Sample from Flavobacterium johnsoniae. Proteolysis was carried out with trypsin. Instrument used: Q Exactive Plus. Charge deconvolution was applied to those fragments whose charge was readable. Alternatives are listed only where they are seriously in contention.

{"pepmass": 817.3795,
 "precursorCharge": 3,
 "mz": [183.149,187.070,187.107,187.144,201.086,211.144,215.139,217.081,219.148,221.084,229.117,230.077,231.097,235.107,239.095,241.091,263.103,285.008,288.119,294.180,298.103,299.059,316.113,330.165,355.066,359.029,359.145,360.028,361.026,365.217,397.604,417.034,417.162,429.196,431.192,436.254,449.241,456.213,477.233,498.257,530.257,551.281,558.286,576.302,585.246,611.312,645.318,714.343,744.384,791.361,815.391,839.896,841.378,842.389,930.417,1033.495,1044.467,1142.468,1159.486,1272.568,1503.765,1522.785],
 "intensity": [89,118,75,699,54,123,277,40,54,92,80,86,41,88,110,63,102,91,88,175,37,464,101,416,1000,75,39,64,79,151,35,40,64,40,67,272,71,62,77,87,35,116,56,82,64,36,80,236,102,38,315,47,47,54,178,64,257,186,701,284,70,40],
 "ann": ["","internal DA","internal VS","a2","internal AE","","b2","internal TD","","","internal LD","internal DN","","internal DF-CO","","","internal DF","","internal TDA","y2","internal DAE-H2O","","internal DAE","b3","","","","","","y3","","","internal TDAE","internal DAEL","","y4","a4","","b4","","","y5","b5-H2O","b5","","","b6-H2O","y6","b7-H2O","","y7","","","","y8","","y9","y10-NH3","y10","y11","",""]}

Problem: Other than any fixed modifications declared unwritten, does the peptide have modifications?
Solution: No modification to report.

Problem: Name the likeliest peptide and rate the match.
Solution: TLDFVSVTDAELDNDTYDAAFK
Match probability: 99%
Competing matches: none

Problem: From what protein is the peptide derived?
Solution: Ancillary SecYEG translocon subunit/Cell division coordinator CpoB TPR domain-containing protein (BKM63_12280, A0A1J7BRK3), residues 710 to 731 (not unique: other genes encoding it, 1).

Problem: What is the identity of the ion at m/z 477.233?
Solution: m/z 477.233 is b4: the first 4 residues (TLDF), charge 1+.

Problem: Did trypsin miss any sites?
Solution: None present.